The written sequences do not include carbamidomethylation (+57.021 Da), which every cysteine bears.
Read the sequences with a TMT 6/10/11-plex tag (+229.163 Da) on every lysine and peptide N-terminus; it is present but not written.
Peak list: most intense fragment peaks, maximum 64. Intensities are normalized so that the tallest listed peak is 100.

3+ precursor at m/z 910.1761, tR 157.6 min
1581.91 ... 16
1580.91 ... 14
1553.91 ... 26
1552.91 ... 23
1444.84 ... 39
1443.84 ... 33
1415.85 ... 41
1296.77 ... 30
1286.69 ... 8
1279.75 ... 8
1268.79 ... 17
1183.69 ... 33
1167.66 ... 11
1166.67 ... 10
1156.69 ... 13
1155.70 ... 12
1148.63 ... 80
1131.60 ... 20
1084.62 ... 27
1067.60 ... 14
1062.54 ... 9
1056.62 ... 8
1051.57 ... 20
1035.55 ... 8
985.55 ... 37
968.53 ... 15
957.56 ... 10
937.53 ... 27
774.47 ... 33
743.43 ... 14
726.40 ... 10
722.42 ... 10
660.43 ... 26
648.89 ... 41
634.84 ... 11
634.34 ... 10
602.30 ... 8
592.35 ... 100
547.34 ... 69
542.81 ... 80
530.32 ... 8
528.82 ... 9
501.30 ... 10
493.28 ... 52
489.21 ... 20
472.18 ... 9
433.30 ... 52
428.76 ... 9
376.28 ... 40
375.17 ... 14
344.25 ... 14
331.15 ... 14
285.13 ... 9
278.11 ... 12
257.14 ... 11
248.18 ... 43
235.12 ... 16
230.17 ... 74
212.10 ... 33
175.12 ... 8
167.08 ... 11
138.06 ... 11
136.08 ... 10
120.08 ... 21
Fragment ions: 376.28 is y1 +K, 433.30 is y2 +G, 547.34 is y3 +N, 660.43 is y4 +I, 774.47 is y5 +N, 937.53 is y6 +Y, 1051.57 is y7 +N, 1148.63 is y8 +P, 501.30 is b2 +RD, 743.43 is b4 +LE, 428.76 is b5^2 +I, 985.55 is b6 +E, 493.28 is b6^2, 1084.62 is b7 +V, 542.81 is b7^2, 1183.69 is b8 +V, 592.35 is b8^2, 1296.77 is b9 +L, 648.89 is b9^2, 1443.84 is b10 +F, 722.42 is b10^2, 1580.91 is b11 +H, 530.32 is y3-NH3, 1131.60 is y8-NH3, 726.40 is b4-NH3, 968.53 is b6-NH3, 1067.60 is b7-NH3, 1166.67 is b8-NH3, 1279.75 is b9-NH3, 957.56 is a6, 1056.62 is a7, 1415.85 is a10, 1552.91 is a11, 212.10 is internal PN, 235.12 is internal HP, 257.14 is internal FH-CO, 278.11 is internal NY, 285.13 is internal FH, 375.17 is internal PNY, 489.21 is internal PNYN, 602.30 is internal PNYNI, 120.08 is imm F, 136.08 is imm Y, 230.17 is intact tag, 1444.84 is b10 M+1, 1553.91 is a11 M+1, 1581.91 is b11 M+1
Suggested sequence: RDLEIEVVLFHPNYNINGK, probability 0.99
PTMs: only the fixed ones
Chemical formula: C119[13C]8H200N30[15N]2O34
Calculated mass: 2727.5114 Da
Mass error: -1.8 ppm
Intensity explained: 86%
Organism: Homo sapiens
Order not shown by the fragments: R1-D2, L3-E4

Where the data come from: The analysed material came from Homo sapiens. Experimental condition: material: lung tissue; clinical group: never-smoker lung adenocarcinoma without EGFR or ALK alteration; extract: tryptic peptides, high-pH reversed-phase fraction, global proteome; fraction: 1. The protease used was trypsin. The instrument in this experiment was Q Exactive; ions were fragmented by HCD.